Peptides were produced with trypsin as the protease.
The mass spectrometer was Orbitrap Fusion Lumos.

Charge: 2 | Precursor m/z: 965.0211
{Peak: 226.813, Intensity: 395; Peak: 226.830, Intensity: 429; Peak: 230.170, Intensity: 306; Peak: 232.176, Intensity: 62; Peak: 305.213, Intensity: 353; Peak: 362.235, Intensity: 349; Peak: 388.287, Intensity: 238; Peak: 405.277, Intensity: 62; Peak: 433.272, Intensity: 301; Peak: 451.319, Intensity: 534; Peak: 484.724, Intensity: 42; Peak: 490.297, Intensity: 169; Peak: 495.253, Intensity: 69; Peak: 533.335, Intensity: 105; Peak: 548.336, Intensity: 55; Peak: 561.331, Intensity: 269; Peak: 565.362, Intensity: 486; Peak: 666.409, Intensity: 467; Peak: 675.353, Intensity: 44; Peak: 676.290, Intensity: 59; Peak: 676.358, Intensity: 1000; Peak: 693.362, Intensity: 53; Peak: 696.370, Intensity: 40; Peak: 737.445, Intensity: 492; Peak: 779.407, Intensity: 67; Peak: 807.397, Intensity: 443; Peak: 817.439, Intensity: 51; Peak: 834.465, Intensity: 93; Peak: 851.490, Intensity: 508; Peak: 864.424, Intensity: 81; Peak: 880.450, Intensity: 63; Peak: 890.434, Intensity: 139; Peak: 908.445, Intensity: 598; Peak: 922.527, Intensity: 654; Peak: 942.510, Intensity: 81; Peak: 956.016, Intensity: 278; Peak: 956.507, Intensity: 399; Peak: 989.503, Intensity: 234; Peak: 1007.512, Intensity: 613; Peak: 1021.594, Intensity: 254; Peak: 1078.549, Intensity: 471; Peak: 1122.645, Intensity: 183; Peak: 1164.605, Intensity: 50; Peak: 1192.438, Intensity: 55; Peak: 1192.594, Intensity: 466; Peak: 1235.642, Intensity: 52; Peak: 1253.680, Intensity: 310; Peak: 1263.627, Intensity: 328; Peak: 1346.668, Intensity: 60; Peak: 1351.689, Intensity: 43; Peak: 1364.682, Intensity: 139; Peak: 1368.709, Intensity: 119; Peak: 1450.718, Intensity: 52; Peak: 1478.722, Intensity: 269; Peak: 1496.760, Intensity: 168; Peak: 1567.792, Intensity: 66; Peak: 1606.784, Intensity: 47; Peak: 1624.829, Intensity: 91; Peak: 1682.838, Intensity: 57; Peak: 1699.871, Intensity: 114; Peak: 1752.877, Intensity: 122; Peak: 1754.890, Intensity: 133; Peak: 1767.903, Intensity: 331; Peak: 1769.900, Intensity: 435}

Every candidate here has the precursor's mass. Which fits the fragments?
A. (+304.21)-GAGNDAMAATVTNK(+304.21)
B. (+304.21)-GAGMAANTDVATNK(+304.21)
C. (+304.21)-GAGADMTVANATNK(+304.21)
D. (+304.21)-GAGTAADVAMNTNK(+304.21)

Which one? C, (+304.21)-GAGADMTVANATNK(+304.21).

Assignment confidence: near certain, 99%
Identified fragments: 305.21 tag ion; 362.24 b1+; 405.28 a2+; 433.27 b2+; 451.32 y1+; 490.30 b3+; 533.34 a4+; 548.34 y2-NH3+; 561.33 b4+; 565.36 y2+; 666.41 y3+; 676.36 b5+; 737.45 y4+; 779.41 a6+; 807.40 b6+; 834.47 y5-NH3+; 851.49 y5+; 880.45 a7+; 890.43 b7-H2O+; 908.45 b7+; 922.53 y6+; 956.02 precursor-H2O++; 956.51 precursor-NH3++; 989.50 b8-H2O+; 1007.51 b8+; 1021.59 y7+; 1078.55 b9+; 1122.65 y8+; 1164.61 a10+; 1192.59 b10+; 1235.64 a11+; 1253.68 y9+; 1263.63 b11+; 1346.67 b12-H2O+; 1351.69 y10-NH3+; 1364.68 b12+; 1368.71 y10+; 1450.72 a13+; 1478.72 b13+; 1496.76 y12+; 1567.79 y13+